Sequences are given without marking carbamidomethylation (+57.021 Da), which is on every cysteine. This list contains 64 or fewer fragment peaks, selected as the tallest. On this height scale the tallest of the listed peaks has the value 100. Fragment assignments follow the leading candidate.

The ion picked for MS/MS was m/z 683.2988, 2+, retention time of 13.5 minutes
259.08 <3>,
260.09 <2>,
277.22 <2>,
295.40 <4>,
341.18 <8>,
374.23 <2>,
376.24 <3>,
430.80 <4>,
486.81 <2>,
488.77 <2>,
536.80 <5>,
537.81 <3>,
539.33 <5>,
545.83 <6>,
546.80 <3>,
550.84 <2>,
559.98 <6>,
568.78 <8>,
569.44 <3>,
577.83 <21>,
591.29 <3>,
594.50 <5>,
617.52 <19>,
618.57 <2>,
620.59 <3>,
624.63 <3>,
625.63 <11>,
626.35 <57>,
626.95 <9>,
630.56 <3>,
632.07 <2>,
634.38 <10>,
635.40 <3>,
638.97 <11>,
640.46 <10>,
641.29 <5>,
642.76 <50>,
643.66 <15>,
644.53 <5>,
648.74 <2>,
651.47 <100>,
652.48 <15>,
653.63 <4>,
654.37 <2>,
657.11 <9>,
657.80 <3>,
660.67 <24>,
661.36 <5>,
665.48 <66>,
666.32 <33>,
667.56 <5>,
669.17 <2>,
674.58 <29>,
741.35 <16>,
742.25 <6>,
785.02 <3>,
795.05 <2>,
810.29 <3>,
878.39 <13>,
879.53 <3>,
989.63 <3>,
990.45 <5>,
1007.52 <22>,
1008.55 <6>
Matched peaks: [(376.24, "y3 +SNR"), (539.33, "y4 +Y"), (640.46, "y5 +T"), (741.35, "y6 +T"), (878.39, "y7 +H"), (1007.52, "y8 +E"), (577.83, "y9²⁺ +M[+15.9949]"), (626.35, "y10²⁺ +P"), (989.63, "y8-H2O"), (617.52, "y10-H2O²⁺"), (341.18, "b3-H2O"), (810.29, "b7-NH3"), (674.58, "prec-H2O²⁺"), (641.29, "y5 iso1"), (742.25, "y6 iso1"), (879.53, "y7 iso1"), (1008.55, "y8 iso1")]
Ranking:
1. NPM[+15.9949]EHTTYSNR: 99%
Precursor error: +3.8 ppm
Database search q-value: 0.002
Organism: Trypanosoma brucei
Neutral mass: 1364.583 Da
Residues the ladder does not order: S9-R11

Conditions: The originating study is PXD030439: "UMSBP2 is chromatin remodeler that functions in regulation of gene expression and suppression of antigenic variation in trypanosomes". Source species: Trypanosoma brucei. Sample details: material: cell lysate; treatment: affinity pull-down with TbUMSBP2 bait; extract: high-salt eluate, SDS-PAGE gel band, tryptic digest. For digestion, trypsin was used. MS2 spectra: CID, acquired on LTQ Orbitrap. Fragment masses are of low resolution, good to about 0.5 m/z.